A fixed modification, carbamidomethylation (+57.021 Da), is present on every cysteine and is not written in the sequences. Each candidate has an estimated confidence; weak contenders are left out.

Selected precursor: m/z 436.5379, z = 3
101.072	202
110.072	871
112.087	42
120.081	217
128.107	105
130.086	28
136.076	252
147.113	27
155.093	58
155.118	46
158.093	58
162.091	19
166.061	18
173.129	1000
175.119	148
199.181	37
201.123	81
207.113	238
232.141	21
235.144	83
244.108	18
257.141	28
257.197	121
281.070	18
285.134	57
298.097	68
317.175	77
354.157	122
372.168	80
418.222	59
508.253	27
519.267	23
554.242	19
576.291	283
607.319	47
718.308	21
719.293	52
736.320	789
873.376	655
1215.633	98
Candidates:
#1 TVSFHCGTGWR: secure, 99%
Modifications: only the fixed ones
Theoretical neutral mass: 1306.5877 Da
Precursor error: +3.2 ppm
Stretches of unproven order: T1-V2, S3-F4, G9-W10
Fragment annotation:
| m/z | ion |
|---|---|
| 173.129 | a2 |
| 110.072 | H immonium |
| 736.320 | y6 |
| 873.376 | y7 |
| 576.291 | y5 |
| 120.081 | F immonium |
| 175.119 | y1 |
| 354.157 | SFH-H2O internal |
| 201.123 | b2 |
| 372.168 | SFH internal |
| 298.097 | HC internal |
| 418.222 | y3 |
| 158.093 | y1-NH3 |
| 285.134 | FH internal |
| 719.293 | y6-NH3 |
| 112.087 | R-NH3 immonium |
| 257.141 | FH-CO internal |
| 519.267 | y4 |
| 718.308 | y6-H2O |
| 554.242 | y9 2+ |
| 244.108 | GW internal |

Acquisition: The peptides come from proteins digested with trypsin. Instrument of acquisition: Q Exactive.